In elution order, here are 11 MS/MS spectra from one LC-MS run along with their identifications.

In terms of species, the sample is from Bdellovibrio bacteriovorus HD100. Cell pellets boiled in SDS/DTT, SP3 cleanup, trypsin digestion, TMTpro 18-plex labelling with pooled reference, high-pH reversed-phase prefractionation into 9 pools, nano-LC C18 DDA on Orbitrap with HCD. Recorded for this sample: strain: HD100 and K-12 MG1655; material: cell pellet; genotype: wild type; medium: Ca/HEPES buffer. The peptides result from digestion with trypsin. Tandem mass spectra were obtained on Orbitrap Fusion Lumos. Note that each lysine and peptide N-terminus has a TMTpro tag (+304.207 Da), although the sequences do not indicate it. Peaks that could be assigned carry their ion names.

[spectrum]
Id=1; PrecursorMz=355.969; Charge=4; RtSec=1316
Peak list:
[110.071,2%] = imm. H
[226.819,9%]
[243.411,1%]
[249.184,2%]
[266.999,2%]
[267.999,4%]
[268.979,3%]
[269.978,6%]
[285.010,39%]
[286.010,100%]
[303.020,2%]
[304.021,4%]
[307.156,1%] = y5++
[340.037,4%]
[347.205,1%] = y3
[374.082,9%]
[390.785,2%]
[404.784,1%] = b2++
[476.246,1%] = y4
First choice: KAHEATR [90%]
Cleavages seen: 3 of 6
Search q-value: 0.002
Stretches of unproven order: K1-A2, A5-R7

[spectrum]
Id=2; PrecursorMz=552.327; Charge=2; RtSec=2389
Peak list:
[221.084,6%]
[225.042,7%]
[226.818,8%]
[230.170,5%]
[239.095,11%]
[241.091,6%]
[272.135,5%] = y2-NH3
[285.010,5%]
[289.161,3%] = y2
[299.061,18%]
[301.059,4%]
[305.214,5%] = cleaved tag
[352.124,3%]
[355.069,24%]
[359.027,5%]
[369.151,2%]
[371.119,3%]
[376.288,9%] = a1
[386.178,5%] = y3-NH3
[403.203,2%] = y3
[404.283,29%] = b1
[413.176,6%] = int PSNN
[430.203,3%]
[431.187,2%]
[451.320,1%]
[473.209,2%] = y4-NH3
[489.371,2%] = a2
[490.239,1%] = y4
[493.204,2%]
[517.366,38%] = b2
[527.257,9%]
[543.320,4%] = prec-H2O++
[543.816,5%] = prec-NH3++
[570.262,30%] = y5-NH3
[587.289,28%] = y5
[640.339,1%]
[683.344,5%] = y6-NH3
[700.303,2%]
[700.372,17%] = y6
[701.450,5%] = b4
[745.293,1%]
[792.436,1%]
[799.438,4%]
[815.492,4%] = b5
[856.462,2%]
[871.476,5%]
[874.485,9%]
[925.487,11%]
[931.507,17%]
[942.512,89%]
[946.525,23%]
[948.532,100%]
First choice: VIPSNNR [99%]
Cleavages seen: 5 of 6
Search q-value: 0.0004
Stretches of unproven order: N6-R7

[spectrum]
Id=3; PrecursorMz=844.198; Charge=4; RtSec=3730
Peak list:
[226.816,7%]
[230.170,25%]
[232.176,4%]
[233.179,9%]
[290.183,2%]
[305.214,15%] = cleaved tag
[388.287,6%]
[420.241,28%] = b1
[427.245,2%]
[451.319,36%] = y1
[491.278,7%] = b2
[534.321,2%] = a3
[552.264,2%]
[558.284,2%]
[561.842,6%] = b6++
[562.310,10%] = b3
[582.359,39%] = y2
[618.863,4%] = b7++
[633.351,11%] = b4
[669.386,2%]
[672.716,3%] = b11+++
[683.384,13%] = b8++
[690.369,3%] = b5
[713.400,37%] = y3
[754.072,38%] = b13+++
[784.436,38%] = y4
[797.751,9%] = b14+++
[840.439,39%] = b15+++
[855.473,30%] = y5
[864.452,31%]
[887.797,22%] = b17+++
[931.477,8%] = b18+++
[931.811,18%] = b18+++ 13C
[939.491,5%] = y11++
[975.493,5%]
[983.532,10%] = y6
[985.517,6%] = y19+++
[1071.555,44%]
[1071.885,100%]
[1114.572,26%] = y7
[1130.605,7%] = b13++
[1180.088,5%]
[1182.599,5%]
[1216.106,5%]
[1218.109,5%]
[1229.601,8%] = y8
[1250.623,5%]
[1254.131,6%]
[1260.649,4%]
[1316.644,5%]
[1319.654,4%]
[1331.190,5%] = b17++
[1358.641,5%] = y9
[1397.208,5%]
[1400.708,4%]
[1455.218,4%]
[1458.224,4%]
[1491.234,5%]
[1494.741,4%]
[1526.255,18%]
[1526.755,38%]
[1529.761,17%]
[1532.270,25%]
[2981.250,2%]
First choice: DAAAGKNEMSKEDMQAAMMK [99%]
Cleavages seen: 18 of 19
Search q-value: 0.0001
Stretches of unproven order: S10-K11

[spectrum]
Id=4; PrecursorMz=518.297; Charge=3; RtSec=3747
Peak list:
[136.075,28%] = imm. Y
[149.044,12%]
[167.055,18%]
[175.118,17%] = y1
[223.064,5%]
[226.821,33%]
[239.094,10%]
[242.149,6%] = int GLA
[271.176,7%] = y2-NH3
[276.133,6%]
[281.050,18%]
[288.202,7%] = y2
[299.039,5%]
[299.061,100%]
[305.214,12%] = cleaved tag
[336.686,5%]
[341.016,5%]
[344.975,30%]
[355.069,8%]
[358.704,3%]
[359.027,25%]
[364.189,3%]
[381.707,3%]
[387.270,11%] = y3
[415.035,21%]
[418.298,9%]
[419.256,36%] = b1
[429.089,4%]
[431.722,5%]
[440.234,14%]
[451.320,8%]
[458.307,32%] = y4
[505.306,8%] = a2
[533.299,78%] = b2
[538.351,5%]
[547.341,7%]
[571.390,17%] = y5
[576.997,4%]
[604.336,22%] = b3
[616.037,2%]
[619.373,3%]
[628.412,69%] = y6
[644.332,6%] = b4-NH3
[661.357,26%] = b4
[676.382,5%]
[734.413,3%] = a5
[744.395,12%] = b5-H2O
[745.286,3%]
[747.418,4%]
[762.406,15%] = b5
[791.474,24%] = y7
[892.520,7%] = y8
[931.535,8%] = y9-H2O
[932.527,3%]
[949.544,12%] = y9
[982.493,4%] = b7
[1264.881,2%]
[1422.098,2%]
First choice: NNAGTYGLAVIR [99%]
Cleavages seen: 11 of 11
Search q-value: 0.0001
Stretches of unproven order: none

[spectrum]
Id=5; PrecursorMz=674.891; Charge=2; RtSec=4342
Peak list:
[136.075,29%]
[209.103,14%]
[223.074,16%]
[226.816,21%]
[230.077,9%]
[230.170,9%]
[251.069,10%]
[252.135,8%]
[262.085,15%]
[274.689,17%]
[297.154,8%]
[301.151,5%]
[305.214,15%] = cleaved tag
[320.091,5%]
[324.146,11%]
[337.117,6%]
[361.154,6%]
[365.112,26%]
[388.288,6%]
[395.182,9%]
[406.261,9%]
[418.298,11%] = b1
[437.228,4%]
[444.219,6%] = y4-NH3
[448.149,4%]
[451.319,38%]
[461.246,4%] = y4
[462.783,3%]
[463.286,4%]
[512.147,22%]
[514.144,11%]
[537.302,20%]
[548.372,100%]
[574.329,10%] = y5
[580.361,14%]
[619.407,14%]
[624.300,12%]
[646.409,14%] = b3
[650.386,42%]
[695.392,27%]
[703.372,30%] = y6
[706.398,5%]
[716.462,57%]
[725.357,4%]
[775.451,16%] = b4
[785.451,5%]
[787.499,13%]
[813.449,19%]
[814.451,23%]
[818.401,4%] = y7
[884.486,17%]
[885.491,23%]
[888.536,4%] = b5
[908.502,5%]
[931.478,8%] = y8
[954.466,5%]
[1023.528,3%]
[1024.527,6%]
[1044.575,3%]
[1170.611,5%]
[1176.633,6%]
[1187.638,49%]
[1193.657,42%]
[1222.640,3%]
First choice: LLDELNATR [90%]
Cleavages seen: 5 of 8
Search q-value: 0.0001
Stretches of unproven order: N6-R9

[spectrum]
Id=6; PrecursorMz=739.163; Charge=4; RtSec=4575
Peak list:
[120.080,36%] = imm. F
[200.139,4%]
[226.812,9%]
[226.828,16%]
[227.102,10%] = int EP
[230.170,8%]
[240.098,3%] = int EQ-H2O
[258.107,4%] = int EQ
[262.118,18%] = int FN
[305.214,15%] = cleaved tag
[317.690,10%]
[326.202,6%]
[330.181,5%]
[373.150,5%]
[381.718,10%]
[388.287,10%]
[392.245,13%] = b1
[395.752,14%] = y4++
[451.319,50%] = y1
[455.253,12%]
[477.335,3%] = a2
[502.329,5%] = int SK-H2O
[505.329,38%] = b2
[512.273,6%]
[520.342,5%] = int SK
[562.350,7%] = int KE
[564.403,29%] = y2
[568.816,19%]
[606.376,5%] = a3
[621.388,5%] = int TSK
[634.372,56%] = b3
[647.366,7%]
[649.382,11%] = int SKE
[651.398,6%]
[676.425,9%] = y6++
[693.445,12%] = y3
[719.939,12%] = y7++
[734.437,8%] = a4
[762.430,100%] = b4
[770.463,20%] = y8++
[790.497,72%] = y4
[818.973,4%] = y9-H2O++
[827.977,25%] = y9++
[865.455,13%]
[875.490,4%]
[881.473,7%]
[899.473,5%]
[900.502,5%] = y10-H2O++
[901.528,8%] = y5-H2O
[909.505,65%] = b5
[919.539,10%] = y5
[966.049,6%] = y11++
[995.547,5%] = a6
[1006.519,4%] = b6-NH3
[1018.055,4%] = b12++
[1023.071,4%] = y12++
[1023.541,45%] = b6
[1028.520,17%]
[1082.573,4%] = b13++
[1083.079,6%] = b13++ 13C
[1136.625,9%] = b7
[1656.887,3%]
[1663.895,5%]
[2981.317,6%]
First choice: SLEQFNIYDTSKEPEIK [99%]
Cleavages seen: 16 of 16
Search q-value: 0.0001
Stretches of unproven order: none

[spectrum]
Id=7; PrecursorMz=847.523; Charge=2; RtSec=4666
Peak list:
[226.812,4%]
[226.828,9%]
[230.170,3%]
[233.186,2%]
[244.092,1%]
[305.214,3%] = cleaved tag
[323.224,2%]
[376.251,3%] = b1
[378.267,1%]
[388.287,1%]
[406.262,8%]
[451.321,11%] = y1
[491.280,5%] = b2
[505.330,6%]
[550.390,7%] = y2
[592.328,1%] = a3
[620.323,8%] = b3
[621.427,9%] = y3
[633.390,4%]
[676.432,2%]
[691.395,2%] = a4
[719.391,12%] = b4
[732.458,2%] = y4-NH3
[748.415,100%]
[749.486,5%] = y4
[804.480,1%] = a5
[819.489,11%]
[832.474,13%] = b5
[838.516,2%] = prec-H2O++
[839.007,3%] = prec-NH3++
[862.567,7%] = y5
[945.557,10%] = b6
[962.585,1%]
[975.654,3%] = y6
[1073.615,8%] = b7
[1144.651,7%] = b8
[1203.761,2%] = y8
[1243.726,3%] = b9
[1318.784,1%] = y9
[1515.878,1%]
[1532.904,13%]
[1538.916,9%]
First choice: ADEVLLQAVK [99%]
Cleavages seen: 9 of 9
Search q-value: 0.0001
Stretches of unproven order: none

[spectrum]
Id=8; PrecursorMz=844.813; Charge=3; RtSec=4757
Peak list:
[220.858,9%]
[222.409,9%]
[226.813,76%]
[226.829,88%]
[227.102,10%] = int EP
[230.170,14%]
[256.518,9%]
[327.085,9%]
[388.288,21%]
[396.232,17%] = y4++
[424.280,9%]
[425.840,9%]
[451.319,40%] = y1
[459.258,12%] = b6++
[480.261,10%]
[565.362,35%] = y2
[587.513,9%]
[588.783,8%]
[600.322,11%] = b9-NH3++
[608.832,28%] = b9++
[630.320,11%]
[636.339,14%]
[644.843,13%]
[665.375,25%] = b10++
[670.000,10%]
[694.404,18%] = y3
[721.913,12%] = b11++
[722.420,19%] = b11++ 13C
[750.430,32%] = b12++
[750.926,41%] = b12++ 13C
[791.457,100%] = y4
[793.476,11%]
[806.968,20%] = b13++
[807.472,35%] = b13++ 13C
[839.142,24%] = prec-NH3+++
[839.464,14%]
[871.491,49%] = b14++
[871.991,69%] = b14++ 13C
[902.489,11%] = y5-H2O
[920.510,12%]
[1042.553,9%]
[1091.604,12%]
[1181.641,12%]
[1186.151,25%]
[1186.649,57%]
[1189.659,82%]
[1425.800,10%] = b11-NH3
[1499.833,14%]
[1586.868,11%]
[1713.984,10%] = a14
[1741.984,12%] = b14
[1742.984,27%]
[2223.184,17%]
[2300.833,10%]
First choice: GGNIRDGIELLGLEPENK [99%]
Cleavages seen: 10 of 17
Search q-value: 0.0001
Stretches of unproven order: G1-D6, G7-E9

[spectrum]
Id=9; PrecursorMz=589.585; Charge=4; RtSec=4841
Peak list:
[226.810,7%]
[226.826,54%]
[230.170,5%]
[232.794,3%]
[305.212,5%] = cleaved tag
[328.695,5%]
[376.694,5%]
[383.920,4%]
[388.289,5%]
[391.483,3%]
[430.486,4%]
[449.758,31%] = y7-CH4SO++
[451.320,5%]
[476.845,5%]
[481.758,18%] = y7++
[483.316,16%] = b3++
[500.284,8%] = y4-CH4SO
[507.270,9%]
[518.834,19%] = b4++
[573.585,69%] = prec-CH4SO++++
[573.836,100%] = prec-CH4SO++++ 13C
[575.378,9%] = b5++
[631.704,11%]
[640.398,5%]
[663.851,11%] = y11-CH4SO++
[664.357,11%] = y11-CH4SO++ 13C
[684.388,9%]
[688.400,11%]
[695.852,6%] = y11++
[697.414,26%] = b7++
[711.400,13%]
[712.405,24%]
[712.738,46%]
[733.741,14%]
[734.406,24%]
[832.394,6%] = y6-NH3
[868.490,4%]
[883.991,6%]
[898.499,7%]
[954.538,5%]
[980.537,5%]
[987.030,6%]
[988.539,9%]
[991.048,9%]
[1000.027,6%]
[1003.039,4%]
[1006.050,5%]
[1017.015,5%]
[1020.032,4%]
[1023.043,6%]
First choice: LKDALEDLEREM[Oxidation]IR [90%]
Cleavages seen: 4 of 13
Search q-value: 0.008
Stretches of unproven order: L1-D3, E6-D7, L8-R14

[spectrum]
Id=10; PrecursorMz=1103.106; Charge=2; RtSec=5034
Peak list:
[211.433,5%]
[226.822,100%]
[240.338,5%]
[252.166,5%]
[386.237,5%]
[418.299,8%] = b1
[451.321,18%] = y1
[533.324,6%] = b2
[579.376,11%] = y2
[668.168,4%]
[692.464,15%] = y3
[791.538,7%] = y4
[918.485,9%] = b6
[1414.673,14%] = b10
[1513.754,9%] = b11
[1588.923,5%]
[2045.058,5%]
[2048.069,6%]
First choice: IDDNGVFAYDVLQK [99%]
Cleavages seen: 7 of 13
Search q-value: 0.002
Stretches of unproven order: D3-V6, F7-D10

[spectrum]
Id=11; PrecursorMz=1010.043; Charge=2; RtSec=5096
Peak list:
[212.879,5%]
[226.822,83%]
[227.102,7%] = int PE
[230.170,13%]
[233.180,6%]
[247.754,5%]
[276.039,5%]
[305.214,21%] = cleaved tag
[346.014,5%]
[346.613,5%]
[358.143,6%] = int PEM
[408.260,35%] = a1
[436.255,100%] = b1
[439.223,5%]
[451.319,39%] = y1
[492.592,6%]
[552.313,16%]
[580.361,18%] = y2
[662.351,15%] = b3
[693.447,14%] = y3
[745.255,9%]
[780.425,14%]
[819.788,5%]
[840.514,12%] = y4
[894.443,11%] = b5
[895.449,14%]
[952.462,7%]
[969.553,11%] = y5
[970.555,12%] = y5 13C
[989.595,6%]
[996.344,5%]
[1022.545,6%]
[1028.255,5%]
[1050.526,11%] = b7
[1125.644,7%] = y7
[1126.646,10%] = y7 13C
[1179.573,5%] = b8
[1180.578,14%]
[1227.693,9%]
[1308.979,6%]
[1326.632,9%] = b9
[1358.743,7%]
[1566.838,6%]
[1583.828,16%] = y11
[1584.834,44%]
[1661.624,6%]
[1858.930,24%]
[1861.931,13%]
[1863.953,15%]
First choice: MPEMTGVEFLEK [99%]
Cleavages seen: 8 of 11
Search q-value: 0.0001
Stretches of unproven order: P2-E3, M4-T5, G6-V7